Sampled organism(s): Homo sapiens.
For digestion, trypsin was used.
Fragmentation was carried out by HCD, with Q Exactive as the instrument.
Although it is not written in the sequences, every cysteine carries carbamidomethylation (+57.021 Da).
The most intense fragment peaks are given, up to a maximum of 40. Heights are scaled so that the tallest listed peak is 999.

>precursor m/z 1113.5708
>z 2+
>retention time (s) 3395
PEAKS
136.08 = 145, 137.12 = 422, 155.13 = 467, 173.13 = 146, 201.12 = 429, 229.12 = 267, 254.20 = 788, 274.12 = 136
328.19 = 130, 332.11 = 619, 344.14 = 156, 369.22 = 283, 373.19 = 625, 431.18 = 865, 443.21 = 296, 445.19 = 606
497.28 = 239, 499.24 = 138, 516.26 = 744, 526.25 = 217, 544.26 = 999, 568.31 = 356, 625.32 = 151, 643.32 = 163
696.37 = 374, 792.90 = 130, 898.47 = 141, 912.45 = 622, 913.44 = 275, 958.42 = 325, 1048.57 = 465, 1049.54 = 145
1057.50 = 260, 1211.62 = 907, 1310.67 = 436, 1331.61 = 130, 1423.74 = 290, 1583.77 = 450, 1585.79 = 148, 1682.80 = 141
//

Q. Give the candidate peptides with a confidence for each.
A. VTDDLVCLVYK[Label:13C(6)15N(2)]TDQAQDVK[Label:13C(6)15N(2)]
Probability correct: 99%

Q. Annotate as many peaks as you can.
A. b5 at 544.26, y10 at 1211.62, b4 at 431.18, y2 at 254.20, y9-17^2 at 516.26, LVC internal at 373.19, y8 at 912.45, TDD internal at 332.11, TDDL internal at 445.19, y1 at 155.13, y9 at 1048.57, b2 at 201.12, y1-18 at 137.12, y6 at 696.37, y5 at 568.31, y3 at 369.22, DL internal at 229.12, y4 at 497.28, b5-18 at 526.25, b6 at 643.32, DDL internal at 344.14, b6-18 at 625.32, a2 at 173.13, immonium Y at 136.08, CL internal at 274.12, DLV internal at 328.19

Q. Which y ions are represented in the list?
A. y1, y2, y3, y4, y5, y6, y8, y9 and y10.